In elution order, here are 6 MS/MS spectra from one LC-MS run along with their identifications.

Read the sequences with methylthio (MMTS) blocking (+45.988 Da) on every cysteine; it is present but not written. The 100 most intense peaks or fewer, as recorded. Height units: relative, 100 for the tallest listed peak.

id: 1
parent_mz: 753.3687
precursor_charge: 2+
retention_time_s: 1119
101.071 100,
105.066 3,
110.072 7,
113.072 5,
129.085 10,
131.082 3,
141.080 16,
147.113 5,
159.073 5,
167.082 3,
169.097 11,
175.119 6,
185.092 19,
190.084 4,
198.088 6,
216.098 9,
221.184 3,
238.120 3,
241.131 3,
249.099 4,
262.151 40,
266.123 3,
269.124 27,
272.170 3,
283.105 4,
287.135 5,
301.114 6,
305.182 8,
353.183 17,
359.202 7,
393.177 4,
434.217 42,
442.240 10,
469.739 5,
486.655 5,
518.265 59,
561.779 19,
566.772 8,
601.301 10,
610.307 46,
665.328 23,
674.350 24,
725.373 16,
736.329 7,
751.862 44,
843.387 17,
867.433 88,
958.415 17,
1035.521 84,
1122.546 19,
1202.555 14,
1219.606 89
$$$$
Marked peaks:
  101.07 Q immonium
  110.07 H immonium
  131.08 a2
  147.11 y1
  167.08 PS-H2O internal
  169.10 PA internal
  185.09 PS internal
  198.09 SQ-H2O internal
  216.10 SQ internal
  266.12 QH internal
  269.12 b3-H2O
  287.14 b3
  305.18 y3
  353.18 PSPA internal
  434.22 y8++
  442.24 y4
  469.74 y9++
  518.27 y10++
  561.78 y11++
  601.30 y12-H2O++
  610.31 y12++
  665.33 y13-H2O++
  867.43 y8
  1035.52 y10
  1122.55 y11
  1219.61 y12
Candidates:
1) ASQPSPAPAEQHGTK (99%)

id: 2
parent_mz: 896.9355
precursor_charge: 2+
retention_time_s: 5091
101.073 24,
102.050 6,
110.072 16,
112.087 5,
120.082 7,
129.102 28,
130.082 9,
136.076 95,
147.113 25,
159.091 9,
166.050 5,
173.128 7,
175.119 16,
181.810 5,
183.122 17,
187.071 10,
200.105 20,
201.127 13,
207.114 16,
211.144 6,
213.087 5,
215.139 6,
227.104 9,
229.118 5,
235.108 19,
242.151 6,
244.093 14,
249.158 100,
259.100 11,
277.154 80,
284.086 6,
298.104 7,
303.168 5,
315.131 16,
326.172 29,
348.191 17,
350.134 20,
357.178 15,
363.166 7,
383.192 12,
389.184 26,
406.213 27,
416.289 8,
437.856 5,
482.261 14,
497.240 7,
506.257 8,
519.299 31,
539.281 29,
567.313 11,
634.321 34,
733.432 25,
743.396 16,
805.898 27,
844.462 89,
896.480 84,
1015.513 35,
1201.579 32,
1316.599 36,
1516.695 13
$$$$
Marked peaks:
  129.10 y1-H2O
  136.08 Y immonium
  147.11 y1
  187.07 GE internal
  200.11 AQ internal
  207.11 YA-CO internal
  211.14 PI internal
  229.12 ID internal
  235.11 YA internal
  242.15 IQ internal
  244.09 QD internal
  249.16 a2
  277.15 b2
  315.13 AQD internal
  326.17 PID internal
  348.19 b3
  357.18 DIQ internal
  363.17 YAQ internal
  389.18 y3-NH3
  406.21 y3
  519.30 y4
  567.31 PIDIQ internal
  634.32 y5
  844.46 y7
  1015.51 y9
  1201.58 y11
  1316.60 y12
Candidates:
1) IYAQDGEGNPIDIQMK via the M+1 peak (98%)

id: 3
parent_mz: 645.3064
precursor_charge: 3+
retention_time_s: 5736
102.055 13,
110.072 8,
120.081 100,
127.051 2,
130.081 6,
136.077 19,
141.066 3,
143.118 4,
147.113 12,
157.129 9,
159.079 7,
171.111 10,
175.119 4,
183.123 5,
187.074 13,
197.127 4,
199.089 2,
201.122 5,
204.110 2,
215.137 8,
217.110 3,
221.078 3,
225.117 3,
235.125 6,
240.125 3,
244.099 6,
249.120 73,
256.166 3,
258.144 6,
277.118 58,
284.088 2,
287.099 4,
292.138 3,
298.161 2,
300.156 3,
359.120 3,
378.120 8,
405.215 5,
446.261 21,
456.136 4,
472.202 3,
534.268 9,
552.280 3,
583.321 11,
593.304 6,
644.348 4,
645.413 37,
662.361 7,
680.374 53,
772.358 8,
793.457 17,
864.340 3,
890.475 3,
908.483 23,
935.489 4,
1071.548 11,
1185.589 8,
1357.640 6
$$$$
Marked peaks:
  102.06 E immonium
  110.07 H immonium
  120.08 F immonium
  136.08 Y immonium
  143.12 IG-CO internal
  147.11 y1
  171.11 IG internal
  249.12 a2
  258.14 y2-H2O
  277.12 b2
  287.10 GDN internal
  292.14 PHG internal
  300.16 EIG internal
  359.12 GEGD internal
  446.26 y4
  534.27 PHGLE internal
  583.32 y5
  593.30 y10++
  662.36 y6-H2O
  680.37 y6
  772.36 y14++
  793.46 y7
  890.48 y8-H2O
  908.48 y8
  1071.55 y9
  1185.59 y10
  1357.64 y12
Candidates:
1) FEIGEGDNYDLPHGLEK via the M+1 peak (99%)

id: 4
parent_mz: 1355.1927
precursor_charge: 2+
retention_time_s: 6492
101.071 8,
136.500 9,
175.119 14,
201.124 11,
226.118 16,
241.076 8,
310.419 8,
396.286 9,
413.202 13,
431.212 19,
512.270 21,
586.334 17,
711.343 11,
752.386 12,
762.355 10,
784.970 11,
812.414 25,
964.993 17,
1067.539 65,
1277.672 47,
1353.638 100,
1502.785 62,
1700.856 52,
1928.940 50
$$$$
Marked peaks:
  101.07 Q immonium
  175.12 y1
  201.12 b2
  226.12 PQ internal
  413.20 b4-H2O
  431.21 b4
  512.27 b5-H2O
  586.33 y6
  762.36 b7-H2O
  812.41 y8
  964.99 y19++
  1067.54 y11
  1277.67 y13
  1502.79 y15
  1700.86 y17
Candidates:
1) SLETVYSPMPTPQPLPASPEPTAAAR via the M+1 peak (90%)

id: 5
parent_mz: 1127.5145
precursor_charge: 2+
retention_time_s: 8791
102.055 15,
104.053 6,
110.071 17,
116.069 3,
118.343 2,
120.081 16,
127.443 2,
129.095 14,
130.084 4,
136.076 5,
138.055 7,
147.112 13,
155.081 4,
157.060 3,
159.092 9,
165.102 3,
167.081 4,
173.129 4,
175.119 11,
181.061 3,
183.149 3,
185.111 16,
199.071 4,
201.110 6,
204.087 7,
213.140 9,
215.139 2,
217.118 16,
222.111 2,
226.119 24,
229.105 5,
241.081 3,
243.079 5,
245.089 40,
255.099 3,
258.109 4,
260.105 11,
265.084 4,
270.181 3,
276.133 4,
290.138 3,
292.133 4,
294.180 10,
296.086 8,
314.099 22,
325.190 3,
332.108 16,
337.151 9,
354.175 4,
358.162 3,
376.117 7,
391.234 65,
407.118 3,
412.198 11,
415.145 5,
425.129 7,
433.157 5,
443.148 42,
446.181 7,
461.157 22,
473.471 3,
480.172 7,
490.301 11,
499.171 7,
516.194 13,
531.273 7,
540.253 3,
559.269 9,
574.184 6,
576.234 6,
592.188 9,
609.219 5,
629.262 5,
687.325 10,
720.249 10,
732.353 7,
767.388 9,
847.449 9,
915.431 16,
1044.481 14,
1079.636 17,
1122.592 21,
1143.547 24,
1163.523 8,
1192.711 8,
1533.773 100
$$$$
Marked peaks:
  102.06 a1
  104.05 M immonium
  120.08 F immonium
  130.08 y1-NH3
  147.11 y1
  159.09 W immonium
  199.07 b2-H2O
  226.12 QP internal
  260.11 MQ internal
  276.13 FQ internal
  294.18 y2
  314.10 b3-H2O
  332.11 b3
  354.18 QPQ internal
  358.16 LDE internal
  376.12 DEM internal
  391.23 y3
  412.20 PQW internal
  433.16 a4
  443.15 b4-H2O
  461.16 b4
  490.30 y4
  540.25 QPQW internal
  559.27 PQWF internal
  574.18 b5-H2O
  592.19 b5
  687.33 PQWFQ internal
  720.25 b6
  767.39 y12++
  847.45 y7
  1122.59 y9
  1533.77 y12
Candidates:
1) ESDEMQPQWFQLDEVPFK via the M+1 peak (99%)

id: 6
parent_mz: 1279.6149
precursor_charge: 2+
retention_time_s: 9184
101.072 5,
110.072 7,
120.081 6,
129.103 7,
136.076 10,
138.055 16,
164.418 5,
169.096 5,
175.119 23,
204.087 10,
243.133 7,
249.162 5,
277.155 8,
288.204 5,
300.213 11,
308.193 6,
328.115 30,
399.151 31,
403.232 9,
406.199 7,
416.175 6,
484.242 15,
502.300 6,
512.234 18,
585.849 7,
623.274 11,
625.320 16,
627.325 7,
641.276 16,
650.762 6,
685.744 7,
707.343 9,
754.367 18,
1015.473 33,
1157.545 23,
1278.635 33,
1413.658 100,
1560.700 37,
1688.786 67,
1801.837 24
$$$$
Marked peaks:
  110.07 H immonium
  120.08 F immonium
  175.12 y1
  243.13 b2
  328.12 PDD internal
  399.15 PDDA internal
  403.23 y3
  502.30 y4
  512.23 PDDAL internal
  623.27 b6-H2O
  625.32 PDDALL internal
  641.28 b6
  707.34 y13++
  754.37 b7
  1015.47 y9
  1413.66 y13
  1560.70 y14
  1688.79 y16
  1801.84 y17
Candidates:
1) LEPDDALLGAFPVSDGCGLHVIDR via the M+3 peak (90%)

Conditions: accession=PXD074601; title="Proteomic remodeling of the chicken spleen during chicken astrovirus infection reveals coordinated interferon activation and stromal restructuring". Species sampled: Gallus gallus. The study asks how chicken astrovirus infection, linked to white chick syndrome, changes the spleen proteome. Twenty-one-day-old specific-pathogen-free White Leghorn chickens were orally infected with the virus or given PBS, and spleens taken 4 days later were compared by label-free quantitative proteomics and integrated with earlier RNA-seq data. Experimental condition: strain: specific-pathogen-free White Leghorn; material: spleen; time: 4 days post-infection. The peptides come from proteins digested with trypsin. Mass spectrometer: Q Exactive.